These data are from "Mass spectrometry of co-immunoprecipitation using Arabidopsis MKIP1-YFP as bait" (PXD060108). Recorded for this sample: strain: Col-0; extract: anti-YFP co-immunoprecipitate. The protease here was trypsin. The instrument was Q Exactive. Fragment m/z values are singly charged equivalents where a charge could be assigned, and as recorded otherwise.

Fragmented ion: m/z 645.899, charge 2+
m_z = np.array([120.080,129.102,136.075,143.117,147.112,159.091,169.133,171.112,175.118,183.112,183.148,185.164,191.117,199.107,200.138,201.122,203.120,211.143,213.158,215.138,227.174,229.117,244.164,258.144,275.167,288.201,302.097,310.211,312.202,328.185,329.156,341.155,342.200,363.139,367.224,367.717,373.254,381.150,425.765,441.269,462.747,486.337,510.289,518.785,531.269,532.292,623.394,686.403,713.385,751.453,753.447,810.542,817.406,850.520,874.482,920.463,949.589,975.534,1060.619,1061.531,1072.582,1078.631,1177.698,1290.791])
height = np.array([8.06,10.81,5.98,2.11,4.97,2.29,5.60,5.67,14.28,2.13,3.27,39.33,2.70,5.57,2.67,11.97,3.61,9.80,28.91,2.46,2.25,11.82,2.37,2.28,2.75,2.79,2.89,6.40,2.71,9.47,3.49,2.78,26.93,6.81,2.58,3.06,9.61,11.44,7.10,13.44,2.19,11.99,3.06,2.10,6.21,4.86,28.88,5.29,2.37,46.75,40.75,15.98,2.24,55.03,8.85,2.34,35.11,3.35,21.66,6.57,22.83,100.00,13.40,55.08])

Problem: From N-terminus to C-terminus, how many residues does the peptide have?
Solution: Residues: 11.

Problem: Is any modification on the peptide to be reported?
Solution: Negative.

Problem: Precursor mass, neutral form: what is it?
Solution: The expression (m/z − 1.00728) × 2 evaluates to 1289.783 Da.

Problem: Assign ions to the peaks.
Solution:
y1: 175.118
a2: 185.164
int. VE-CO: 201.122
b2: 213.158
int. VE: 229.117
y5²⁺: 312.202
int. VEV: 328.185
b3: 342.200
y6-NH3²⁺: 367.717
y3: 373.254
y7²⁺: 425.765
b4: 441.269
y4: 486.337
y5: 623.394
y6: 751.453
y7: 850.520
y8: 949.589
y9-H2O: 1060.619
y9: 1078.631
y10: 1177.698
p: 1290.791

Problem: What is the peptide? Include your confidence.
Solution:
1. LVEVVQHIVVR (firm, 99%)

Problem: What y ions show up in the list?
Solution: y1, y3, y4, y5, y6, y7, y8, y9 and y10.

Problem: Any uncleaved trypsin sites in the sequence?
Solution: No site was missed.

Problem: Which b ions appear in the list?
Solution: b2, b3 and b4.